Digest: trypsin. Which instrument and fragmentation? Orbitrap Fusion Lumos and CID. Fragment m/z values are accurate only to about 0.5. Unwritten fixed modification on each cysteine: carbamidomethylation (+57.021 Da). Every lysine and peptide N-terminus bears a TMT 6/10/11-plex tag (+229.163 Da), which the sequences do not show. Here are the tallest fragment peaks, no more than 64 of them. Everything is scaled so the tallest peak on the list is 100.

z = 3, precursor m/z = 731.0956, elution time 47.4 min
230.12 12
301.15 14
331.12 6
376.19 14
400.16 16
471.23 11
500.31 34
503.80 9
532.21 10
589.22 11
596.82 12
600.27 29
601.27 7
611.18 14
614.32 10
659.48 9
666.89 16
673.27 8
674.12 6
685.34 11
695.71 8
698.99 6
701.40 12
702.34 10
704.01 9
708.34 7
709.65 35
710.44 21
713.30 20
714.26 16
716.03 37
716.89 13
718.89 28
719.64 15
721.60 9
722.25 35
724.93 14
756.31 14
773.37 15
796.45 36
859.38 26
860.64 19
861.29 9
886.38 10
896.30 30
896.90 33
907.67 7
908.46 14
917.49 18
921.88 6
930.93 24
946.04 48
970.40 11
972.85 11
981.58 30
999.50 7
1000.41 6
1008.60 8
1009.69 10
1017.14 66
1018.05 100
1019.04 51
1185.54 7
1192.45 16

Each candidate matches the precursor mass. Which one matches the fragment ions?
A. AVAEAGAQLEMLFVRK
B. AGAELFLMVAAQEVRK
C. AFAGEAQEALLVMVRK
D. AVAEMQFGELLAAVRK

AVAEMQFGELLAAVRK, listed as D. b and y ions matched: 11 for A, 6 for B, 7 for C and 20 for D.

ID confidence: high
Assigned peaks: 301.15 [b(1)], 376.19 [y(1)], 400.16 [b(2)], 471.23 [b(3)], 500.31 [y(7) 2+], 532.21 [y(2) or b(8) 2+], 596.82 [b(9) 2+], 600.27 [b(4)], 601.27 [b(4) isotope], 614.32 [y(3)-NH3], 666.89 [y(10) 2+], 685.34 [y(4)-NH3], 709.65 [b(11) 2+], 713.30 [b(5)-H2O], 773.37 [y(5)], 796.45 [y(12) 2+], 859.38 [b(6)], 861.29 [y(13) 2+], 886.38 [y(6)], 896.90 [y(14) 2+], 908.46 [b(15) 2+], 946.04 [y(15) 2+], 981.58 [y(7)-H2O], 999.50 [y(7)], 1185.54 [y(9)], 1192.45 [b(9)]